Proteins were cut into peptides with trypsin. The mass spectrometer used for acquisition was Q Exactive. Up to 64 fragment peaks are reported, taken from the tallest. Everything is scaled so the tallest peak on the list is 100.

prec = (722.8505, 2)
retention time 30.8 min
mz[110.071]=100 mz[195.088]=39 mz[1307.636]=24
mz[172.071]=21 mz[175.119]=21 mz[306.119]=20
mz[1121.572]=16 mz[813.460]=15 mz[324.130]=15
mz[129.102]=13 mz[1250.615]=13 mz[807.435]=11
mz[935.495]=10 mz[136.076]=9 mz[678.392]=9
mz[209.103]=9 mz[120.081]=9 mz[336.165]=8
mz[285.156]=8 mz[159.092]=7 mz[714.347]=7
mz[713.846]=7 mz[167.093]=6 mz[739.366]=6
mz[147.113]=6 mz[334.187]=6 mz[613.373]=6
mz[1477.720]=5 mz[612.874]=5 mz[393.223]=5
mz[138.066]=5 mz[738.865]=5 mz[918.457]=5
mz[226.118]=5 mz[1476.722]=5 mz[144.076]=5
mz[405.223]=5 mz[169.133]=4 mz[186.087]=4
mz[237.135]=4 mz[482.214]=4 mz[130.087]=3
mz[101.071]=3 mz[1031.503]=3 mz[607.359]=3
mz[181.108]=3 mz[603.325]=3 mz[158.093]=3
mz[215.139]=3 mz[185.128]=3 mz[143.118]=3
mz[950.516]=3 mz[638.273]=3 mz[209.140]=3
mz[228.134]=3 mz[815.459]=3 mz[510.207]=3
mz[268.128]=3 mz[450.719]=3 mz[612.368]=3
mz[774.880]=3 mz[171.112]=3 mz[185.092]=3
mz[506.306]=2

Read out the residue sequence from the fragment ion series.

The precursor at m/z 722.8505 with charge 2+ has a neutral mass of 1443.686 Da.

Beginning at water plus a proton (19.018), read the y ions from the C-terminus:
y1 175.119: +156.101 = R
y3 393.223: +218.104 = perhaps A + F (order unknown)
y4 506.306: +113.083 = L/I
y5 607.359: +101.053 = T
y6 678.392: +71.033 = A
y7 807.435: +129.043 = E
y8 935.495: +128.060 = Q
y9 1121.572: +186.077 = W
y10 1250.615: +129.043 = E
y11 1307.636: +57.021 = G
Difference between MH+ and the last y ion: 137.06 = H

The b series goes from the N-terminus, and its starting value is a proton (1.007):
b2 195.088: +194.081 = perhaps G + H (order unknown)
b3 324.130: +129.042 = E
b4 510.207: +186.077 = W
b5 638.273: +128.066 = Q

Putting the steps together: HGEWQEATL{218.104}R. This is not a full sequence. L is written for L/I.

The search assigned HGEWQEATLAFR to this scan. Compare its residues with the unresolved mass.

218.104: AF, 218.106 by calculation
Whole peptide: calculated 1443.690 Da, measured 1443.686.

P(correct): 99%
Peak annotations:
mz,ion
101.071,immonium Q
110.071,immonium H
120.081,immonium F
158.093,y1-NH3
159.092,immonium W
167.093,a2
175.119,y1
185.128,int. LA
195.088,b2
215.139,int. TL
306.119,b3-H2O
324.130,b3
393.223,y3
482.214,a4
506.306,y4
510.207,b4
607.359,y5
638.273,b5
678.392,y6
713.846,parent-H2O++
714.347,parent-H2O++ 13C
807.435,y7
935.495,y8
1121.572,y9
1250.615,y10
1307.636,y11
Apparently also in the isolation window: NGIPVHAPEDANHPLWIER (3+), giving b2 172.071, b3 285.156, y4 603.325, y6 813.460, y7 950.516, y12 1476.722